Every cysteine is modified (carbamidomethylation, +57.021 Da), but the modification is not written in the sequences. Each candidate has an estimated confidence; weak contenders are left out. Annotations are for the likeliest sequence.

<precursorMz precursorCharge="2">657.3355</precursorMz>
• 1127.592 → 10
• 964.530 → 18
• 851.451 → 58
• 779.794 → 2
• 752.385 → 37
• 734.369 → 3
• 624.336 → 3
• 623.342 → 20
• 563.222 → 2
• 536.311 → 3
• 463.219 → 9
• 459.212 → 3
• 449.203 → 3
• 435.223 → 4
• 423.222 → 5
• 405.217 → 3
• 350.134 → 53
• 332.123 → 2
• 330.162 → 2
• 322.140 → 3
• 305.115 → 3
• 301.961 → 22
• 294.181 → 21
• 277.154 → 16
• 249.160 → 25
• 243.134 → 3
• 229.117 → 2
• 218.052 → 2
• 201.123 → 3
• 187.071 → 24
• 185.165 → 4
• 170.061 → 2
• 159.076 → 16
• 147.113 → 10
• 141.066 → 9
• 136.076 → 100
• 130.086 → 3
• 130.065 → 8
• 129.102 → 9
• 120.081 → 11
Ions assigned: y1 +K at 147.113, y2 +F at 294.181, y3 +E at 423.222, y4 +L at 536.311, y5 +S at 623.342, y6 +E at 752.385, y7 +V at 851.451, y8 +L at 964.530, y9 +Y at 1127.592, b2 +GE at 187.071, b3 +Y at 350.134, b4 +L at 463.219, y1-H2O at 129.102, y1-NH3 at 130.086, y2-NH3 at 277.154, y3-H2O at 405.217, y6-H2O at 734.369, b3-H2O at 332.123, a2 at 159.076, a3 at 322.140, a4 at 435.223, internal SL at 201.123, internal VE at 229.117, internal LE at 243.134, internal ESLE at 459.212, imm F at 120.081, imm Y at 136.076
Match: GEYLVESLEFK
Conf.: 99%
Competing matches: none close
Modifications: none
Elemental formula: C61H92N12O20
Theoretical neutral mass: 1312.6551 Da
Share of listed intensity explained: 84%
Cleavages seen: 9 of 10
Order taken from the database: G1-E2

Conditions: Sample origin: Arabidopsis thaliana. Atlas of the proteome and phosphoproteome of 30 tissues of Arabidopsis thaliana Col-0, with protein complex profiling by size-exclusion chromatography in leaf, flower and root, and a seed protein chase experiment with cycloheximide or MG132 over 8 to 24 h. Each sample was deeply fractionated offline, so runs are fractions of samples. The digestion used trypsin. Note that the data were acquired on Q Exactive HF with HCD fragmentation.